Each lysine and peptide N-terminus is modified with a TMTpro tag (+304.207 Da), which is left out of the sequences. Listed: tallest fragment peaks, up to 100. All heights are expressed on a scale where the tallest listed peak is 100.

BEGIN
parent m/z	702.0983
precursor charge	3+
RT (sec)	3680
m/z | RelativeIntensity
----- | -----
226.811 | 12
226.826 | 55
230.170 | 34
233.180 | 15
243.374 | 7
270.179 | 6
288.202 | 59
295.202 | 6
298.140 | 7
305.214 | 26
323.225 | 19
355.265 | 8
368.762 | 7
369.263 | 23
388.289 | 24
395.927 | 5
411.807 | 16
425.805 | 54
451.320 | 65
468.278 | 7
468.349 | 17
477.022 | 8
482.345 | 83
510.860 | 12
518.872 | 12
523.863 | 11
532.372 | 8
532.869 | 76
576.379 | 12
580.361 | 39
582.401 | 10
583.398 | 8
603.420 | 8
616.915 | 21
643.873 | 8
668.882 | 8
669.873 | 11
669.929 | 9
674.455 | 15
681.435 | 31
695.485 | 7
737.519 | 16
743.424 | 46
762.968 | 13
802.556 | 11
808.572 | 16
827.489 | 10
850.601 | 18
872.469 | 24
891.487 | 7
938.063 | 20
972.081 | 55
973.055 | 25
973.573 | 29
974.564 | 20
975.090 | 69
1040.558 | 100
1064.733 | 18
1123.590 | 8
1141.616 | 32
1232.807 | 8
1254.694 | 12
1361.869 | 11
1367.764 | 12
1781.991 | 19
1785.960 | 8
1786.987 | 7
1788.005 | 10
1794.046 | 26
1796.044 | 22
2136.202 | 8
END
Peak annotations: 1040.56 = y6, 482.35 = b3^2, 532.87 = b4^2, 451.32 = y1, 425.81 = b2^2, 743.42 = y3, 580.36 = y2, 1141.62 = y7, 681.44 = b7^2, 305.21 = whole tag, 872.47 = y4, 369.26 = b1^2, 616.92 = b6^2, 850.60 = b2, 1064.73 = b4, 737.52 = b1, 762.97 = b8^2, 1367.76 = y9, 1254.69 = y8, 523.86 = b4-H2O^2, 1361.87 = b7, 827.49 = b9^2, 1123.59 = y7-H2O, 298.14 = internal PAE
Likeliest peptide: KIITPAEYEK (0.99)
Formula: C79[13C]21H165N15[15N]6O26; Calculated mass: 2103.2761 Da; Precursor mass error: -1.5 ppm; Share of listed intensity explained: 49%; From protein: 3-dehydroquinate synthase C-terminal domain-containing protein (Bd3496, Q6MHP4); Position in protein: 81-90; Taxon: Bdellovibrio bacteriovorus; Order taken from the database: P5-A6

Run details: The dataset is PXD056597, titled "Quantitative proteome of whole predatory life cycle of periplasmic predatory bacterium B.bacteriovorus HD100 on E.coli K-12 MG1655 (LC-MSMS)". The sample was sourced from Bdellovibrio bacteriovorus HD100. Sample conditions: strain: HD100 and K-12 MG1655; material: cell pellet; genotype: wild type; medium: Ca/HEPES buffer. The protease here was trypsin. For these measurements the instrument was Orbitrap Fusion Lumos.